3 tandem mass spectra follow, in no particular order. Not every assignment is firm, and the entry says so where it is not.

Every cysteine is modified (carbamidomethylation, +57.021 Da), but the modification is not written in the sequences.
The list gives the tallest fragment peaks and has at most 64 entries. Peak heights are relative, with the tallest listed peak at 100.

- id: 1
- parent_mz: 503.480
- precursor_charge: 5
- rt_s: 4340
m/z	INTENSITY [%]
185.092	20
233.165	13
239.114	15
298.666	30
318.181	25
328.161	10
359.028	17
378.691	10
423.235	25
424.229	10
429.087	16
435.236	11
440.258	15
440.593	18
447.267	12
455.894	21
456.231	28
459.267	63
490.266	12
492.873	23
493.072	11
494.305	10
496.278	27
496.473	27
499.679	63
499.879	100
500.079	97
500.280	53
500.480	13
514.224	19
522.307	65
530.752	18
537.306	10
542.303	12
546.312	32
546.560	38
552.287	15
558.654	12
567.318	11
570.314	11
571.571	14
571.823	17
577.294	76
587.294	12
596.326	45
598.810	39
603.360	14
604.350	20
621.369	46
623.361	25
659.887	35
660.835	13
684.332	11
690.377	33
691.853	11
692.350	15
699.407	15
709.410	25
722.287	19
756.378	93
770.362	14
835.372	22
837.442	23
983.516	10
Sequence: QTTSNLGHLNKPSIQALIHGLNR selected as M+1 - weak; or QTTSNLGHLN(+0.98)KPSIQALIHGLNR - very weak
Protein's organism: Homo sapiens
Peaks accounted for (first sequence): y5^2 298.666, y12^3 440.258, y12^3 M+1 440.593, y8^2 447.267, y4 459.267, p-H2O^5 499.679, p-NH3^5 499.879, p-NH3^5 M+1 500.079, p-NH3^5 M+2 500.280, p-NH3^5 M+3 500.480, b5-H2O 514.224, y5 596.326, y16^3 604.350, y17^3 623.361, y12^2 659.887, b7-H2O 684.332, y6 709.410, b16-NH3^2 837.442

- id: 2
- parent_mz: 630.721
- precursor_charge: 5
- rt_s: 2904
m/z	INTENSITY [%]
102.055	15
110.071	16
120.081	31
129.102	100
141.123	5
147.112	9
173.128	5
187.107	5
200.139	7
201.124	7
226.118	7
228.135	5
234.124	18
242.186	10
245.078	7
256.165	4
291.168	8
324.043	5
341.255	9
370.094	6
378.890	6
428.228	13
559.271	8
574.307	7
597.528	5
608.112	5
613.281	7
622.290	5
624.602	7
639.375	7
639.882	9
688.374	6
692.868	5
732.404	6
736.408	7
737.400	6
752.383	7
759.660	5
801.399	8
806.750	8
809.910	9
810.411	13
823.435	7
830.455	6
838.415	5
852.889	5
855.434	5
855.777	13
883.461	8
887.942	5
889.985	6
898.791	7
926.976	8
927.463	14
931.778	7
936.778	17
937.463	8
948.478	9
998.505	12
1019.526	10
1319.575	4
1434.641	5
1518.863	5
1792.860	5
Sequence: IKVDEFVTHNLSFDEINKAFELMHSGK selected as M+1 - moderate; or IKVDEFVTHNLSFDEIN(+0.98)KAFELMHSGK - very weak
Protein's organism: Homo sapiens
Peaks accounted for (first sequence): immonium E 102.055, immonium H 110.071, immonium F 120.081, y1-H2O 129.102, y1 147.112, y2-NH3 187.107, b2 242.186, y3 291.168, b3 341.255, y4 428.228, y5 559.271, y10^2 574.307, b6 732.404, y13^2 752.383, y7 801.399, y14^2 809.910, y14^2 M+1 810.411, b14^2 823.435, y22^3 855.434, b15^2 887.942, y24^3 936.778, y8 948.478

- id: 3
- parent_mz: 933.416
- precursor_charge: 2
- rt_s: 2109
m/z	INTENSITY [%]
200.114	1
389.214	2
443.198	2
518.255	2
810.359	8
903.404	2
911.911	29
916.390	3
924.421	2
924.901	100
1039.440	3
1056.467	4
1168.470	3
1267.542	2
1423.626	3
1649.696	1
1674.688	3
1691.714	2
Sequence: (+43.01)-RNEGVVGGEDYEEVDR - very strong
Formula: C75H116N24O32 | Monoisotopic mass: 1864.8187 Da | Backbone bonds with an ion: 8 of 15 | Protein's organism: Homo sapiens | Order taken from the database: N2-E3, G4-V5, G7-D10, Y11-E12, V14-D15
Peaks accounted for: b1 200.114, y3 389.214, b3 443.198, y4 518.255, y6 810.359, p-NH3^2 924.901, b10-NH3 1039.440, b10 1056.467, y10 1168.470, y11 1267.542, y13 1423.626, y15-NH3 1649.696, b15-NH3 1674.688, b15 1691.714

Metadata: The origin of the sample is Homo sapiens. Enzymatic digestion was performed using trypsin. The technique used to fragment the peptides was HCD.